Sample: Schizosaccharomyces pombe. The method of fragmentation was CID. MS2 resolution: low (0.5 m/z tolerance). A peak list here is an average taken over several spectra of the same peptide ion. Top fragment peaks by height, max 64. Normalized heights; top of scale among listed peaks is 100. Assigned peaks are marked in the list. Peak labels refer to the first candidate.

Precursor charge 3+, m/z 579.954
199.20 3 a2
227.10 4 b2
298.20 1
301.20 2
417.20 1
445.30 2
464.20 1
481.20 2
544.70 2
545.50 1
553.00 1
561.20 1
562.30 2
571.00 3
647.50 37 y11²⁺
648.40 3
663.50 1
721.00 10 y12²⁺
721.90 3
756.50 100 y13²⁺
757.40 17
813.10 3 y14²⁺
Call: IIAFPPGHYYDSETK (strong, 90%)
Modified residues: none | Matched intensity: 78% | Backbone bonds with an ion: 4 of 14 | Taxon: Schizosaccharomyces pombe | Residues the ladder does not order: P5-K15